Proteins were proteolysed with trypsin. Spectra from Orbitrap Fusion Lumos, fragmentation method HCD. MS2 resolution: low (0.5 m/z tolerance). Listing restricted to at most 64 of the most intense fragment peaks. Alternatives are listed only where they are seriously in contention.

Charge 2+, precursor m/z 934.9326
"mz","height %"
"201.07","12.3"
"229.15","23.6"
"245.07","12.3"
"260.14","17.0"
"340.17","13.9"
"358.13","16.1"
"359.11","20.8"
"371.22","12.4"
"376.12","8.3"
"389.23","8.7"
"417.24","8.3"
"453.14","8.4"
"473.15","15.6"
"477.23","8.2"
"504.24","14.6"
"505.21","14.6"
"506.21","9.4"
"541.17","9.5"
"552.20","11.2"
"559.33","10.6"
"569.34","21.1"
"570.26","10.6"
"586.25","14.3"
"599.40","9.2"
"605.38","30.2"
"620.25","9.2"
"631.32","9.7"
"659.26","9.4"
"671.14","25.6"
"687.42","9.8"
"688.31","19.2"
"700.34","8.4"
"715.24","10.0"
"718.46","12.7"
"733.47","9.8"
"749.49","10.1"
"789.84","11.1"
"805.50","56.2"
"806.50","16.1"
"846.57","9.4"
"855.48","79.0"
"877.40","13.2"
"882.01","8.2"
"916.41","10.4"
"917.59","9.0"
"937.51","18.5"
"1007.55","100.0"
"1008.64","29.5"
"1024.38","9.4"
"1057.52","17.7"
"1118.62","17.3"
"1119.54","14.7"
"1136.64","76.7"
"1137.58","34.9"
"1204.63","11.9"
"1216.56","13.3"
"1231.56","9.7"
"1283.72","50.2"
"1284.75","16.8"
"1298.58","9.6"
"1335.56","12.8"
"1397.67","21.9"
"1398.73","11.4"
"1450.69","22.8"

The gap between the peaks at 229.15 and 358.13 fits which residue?
It works out to 128.98, which fits glutamate (E) (residue mass 129.04).

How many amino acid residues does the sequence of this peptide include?
Its length is 16 residues.

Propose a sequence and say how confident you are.
LDENNFEAMSLTDEIK (very high)

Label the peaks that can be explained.
* 1007.55 = y9
* 1136.64 = y10
* 805.50 = y7
* 1283.72 = y11
* 1137.58 = y10 iso1
* 605.38 = y5
* 1008.64 = y9 iso1
* 229.15 = b2
* 1397.67 = y12
* 1118.62 = y10-18
* 260.14 = y2
* 1284.75 = y11 iso1
* 806.50 = y7 iso1
* 358.13 = b3
* 504.24 = y4
* 586.25 = b5
* 340.17 = b3-18
* 718.46 = y6
* 201.07 = a2
* 1398.73 = y12 iso1
* 916.41 = b8-17
* 733.47 = b6
* 389.23 = y3

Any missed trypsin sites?
There are none.

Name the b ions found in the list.
b2, b3, b5 and b6.

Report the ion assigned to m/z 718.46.
The peak at m/z 718.46 is y6: the last 6 residues (LTDEIK), charge 1+.

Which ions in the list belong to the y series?
y2, y3, y4, y5, y6, y7, y9, y10, y11 and y12.